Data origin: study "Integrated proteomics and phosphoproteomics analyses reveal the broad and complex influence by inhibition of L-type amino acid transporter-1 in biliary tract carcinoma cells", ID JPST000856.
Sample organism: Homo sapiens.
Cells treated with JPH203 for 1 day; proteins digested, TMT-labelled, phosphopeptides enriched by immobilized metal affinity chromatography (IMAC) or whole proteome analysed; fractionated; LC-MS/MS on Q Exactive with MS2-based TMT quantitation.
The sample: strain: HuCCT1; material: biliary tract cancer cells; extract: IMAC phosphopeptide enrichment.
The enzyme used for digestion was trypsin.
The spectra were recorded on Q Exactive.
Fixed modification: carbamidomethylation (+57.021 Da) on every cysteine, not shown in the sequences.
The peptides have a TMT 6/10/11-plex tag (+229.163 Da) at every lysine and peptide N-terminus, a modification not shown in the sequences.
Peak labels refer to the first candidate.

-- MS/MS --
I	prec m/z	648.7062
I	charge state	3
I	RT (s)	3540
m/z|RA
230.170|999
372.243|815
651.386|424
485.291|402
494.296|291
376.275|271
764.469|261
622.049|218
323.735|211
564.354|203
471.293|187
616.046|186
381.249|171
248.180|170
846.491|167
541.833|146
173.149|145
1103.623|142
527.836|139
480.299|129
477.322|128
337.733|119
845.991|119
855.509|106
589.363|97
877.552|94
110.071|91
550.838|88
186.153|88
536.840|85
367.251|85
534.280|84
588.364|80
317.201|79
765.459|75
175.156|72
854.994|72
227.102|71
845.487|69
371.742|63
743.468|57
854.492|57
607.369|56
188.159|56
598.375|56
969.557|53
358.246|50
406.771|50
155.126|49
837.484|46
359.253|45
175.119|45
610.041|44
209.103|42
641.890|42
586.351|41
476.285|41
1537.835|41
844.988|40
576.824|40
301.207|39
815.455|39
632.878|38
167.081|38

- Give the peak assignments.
  y1 +K 376.275, y2 +T 477.322, y3 +S 564.354, y4 +S 651.386, y5 +L 764.469, y6 +I 877.552, b1 +S 317.201, b2++ +K 337.733, b5++ +S(ph)PE 534.280, b3-H3PO4++ 372.243, b5-H3PO4++ 485.291, b6-H3PO4++ 541.833, b7-H3PO4++ 598.375, b8-H3PO4++ 641.890, precursor-H3PO4+++ 616.046, internal-PE 227.102, intact tag 230.170

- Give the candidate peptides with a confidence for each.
  SKS(ph)PEILSSTK [very high, 99%]

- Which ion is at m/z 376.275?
  Identity of m/z 376.275: y1 - the last residue (K), charge 1+.